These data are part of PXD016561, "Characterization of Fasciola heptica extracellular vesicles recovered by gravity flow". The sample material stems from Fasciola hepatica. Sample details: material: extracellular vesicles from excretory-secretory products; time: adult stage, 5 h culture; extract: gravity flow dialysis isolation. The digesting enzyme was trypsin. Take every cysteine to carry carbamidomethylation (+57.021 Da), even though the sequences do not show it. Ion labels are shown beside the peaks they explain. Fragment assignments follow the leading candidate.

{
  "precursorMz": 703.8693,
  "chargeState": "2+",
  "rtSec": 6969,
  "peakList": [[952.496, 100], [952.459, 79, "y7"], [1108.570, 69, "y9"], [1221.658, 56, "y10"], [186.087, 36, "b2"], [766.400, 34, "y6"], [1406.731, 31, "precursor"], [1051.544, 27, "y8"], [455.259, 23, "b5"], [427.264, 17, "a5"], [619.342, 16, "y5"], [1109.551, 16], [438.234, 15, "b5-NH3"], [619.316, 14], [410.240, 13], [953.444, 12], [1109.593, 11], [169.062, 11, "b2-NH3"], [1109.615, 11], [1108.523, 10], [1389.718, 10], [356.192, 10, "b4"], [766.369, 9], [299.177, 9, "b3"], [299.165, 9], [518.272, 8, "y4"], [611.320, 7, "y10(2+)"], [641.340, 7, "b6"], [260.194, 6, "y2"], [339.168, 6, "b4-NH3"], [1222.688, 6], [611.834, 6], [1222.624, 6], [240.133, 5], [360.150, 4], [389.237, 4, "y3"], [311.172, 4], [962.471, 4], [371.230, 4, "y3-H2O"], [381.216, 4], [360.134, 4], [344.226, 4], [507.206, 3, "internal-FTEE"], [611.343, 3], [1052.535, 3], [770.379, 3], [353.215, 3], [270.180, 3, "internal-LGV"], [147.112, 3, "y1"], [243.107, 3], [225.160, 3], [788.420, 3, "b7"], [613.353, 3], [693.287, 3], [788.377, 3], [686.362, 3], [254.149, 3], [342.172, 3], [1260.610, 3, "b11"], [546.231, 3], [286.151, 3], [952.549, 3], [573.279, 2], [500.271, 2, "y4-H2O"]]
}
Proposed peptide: GQLGVWFTEELK, confident, 99%
Modifications: none | Theoretical neutral mass: 1405.7242 Da | Error: -0.1 ppm | Bonds covered: 10 of 11 | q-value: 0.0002 | From protein: Synaptotagmin 4 (D915_004300, A0A4E0RUZ6) | Taxon: Fasciola hepatica